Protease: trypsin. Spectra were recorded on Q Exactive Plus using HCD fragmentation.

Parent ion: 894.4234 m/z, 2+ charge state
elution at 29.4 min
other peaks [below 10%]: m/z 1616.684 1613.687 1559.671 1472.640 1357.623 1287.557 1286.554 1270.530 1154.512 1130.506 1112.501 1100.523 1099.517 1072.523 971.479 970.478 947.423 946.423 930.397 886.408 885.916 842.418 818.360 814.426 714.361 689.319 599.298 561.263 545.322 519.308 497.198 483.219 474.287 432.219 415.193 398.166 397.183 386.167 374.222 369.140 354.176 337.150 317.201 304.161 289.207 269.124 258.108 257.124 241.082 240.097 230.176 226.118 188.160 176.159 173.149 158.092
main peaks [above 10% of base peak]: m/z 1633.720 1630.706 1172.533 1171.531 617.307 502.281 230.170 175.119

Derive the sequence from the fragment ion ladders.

The precursor m/z of 894.4234 at charge 2+ translates to a neutral mass of 1786.832 Da.

The y-ion series, read from the C-terminus, with a start of 19.018 (water plus a proton):
y1 175.119: +156.101 = R
y2 304.161: +129.042 = E
y3 432.219: +128.058 = Q
y4 561.263: +129.044 = E
y5 689.319: +128.056 = Q
y6 818.360: +129.041 = E
y7 946.423: +128.063 = Q
y9 1171.531: +225.108 = a gap that may be P + Q (this step gives no order)
y10 1286.554: +115.023 = D
Beyond the last y ion, up to the whole peptide (MH+): 501.29 = a stretch that the mass alone does not identify

b fragments, read from the N-terminus, starting with one proton (1.007):
b1 317.201: +316.194 = S with the terminal +229.16
b2 374.222: +57.021 = G
b3 502.281: +128.059 = Q
b4 617.307: +115.026 = D
b5 714.361: +97.054 = P
b6 842.418: +128.057 = Q
b7 970.478: +128.060 = Q
b8 1099.517: +129.039 = E

Matched to (+229.16)-SGQDPQQEQEQER, 1786.828 Da calc.

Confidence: 99%
Annotation:
mz,ion
158.092,y1-NH3
175.119,y1
226.118,int(PQ)
230.170,cleaved tag
240.097,int(QE-H2O)
257.124,int(QQ)
258.108,int(QE)
289.207,a1
304.161,y2
317.201,b1
354.176,int(PQQ)
374.222,b2
386.167,int(QQE)
398.166,int(GQDP)
415.193,y3-NH3
432.219,y3
474.287,a3
483.219,int(PQQE)
502.281,b3
561.263,y4
599.298,b4-H2O
617.307,b4
689.319,y5
714.361,b5
814.426,a6
818.360,y6
842.418,b6
946.423,y7
947.423,y7 M+1
970.478,b7
971.479,b7 M+1
1099.517,b8
1154.512,y9-NH3
1171.531,y9
1286.554,y10